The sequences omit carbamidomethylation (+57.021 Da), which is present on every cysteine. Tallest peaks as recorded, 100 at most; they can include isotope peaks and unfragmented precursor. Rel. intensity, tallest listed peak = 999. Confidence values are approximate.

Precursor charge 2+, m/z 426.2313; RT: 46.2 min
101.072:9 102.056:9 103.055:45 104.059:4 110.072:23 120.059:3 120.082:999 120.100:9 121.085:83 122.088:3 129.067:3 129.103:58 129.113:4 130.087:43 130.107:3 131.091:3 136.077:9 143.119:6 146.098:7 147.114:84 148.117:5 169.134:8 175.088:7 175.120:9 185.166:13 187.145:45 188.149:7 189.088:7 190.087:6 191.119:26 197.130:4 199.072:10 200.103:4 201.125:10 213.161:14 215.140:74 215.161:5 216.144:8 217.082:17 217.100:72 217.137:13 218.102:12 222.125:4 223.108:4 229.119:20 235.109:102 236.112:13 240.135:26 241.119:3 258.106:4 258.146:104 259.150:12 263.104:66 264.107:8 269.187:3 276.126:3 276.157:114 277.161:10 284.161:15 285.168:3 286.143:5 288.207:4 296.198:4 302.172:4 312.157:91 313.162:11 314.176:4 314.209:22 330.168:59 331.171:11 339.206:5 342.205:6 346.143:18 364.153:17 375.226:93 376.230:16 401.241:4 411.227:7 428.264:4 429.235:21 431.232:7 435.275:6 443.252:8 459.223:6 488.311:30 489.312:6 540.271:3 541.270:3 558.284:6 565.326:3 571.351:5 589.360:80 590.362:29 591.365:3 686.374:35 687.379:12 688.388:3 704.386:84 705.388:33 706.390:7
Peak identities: y1 +K 147.114, y2 +E 276.157, y3 +V 375.226, y4 +L 488.311, y5 +T 589.360, y6 +D 704.386, b2 +FD 263.104, b3 +T 364.153, y1-H2O 129.103, y1-NH3 130.087, y2-H2O 258.146, y5-H2O 571.351, y6-H2O 686.374, b3-H2O 346.143, b4-H2O 459.223, a2 235.109, int(LV-CO) 185.166, int(TL-CO) 187.145, int(DT-CO) 189.088, int(TL-H2O) 197.130, int(DT-H2O) 199.072, int(VE-CO) 201.125, int(LV) 213.161, int(TL) 215.140, int(DT) 217.082, int(VE) 229.119, int(TLV-H2O) 296.198, int(DTL-H2O) 312.157, int(TLV) 314.209, int(DTL) 330.168, int(LVE) 342.205, int(DTLV) 429.235, int(TLVE) 443.252, immonium E 102.056, immonium F 120.082, immonium F M+1 121.085, immonium F M+2 122.088, y1-H2O M+1 130.107, y1-NH3 M+1 131.091, y1 M+1 148.117, int(TL-CO) M+1 188.149, int(TL) M+1 216.144, a2 M+1 236.112, y2-H2O M+1 259.150, b2 M+1 264.107, y2 M+1 277.161, int(DTL-H2O) M+1 313.162, int(DTL) M+1 331.171, y3 M+1 376.230, y4 M+1 489.312, y5 M+1 590.362, y5 M+2 591.365, y6-H2O M+1 687.379, y6-H2O M+2 688.388, y6 M+1 705.388, y6 M+2 706.390
Sequence: FDTLVEK - 99%
Modifications: none
Molecular formula: C39H62N8O13
Error: +5.2 ppm
Explained intensity: 86%
Bond coverage: 6 of 6
Protein: Elongation factor 1-alpha 1 (TEF1, P0CY35)
Position in protein: 370-376
Taxon: Candida albicans
Residues whose order the peaks leave open: none

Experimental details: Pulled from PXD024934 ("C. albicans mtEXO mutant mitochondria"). Derived from Candida albicans. Isolated mitochondria; filter-aided sample preparation with trypsin digestion on 30 kDa spin filters; LC-MS/MS on an LTQ Orbitrap Elite. Experimental condition: material: isolated mitochondria; extract: FASP trypsin digest. Cleaved with trypsin. Precursors were fragmented using HCD; instrument: LTQ Orbitrap Elite.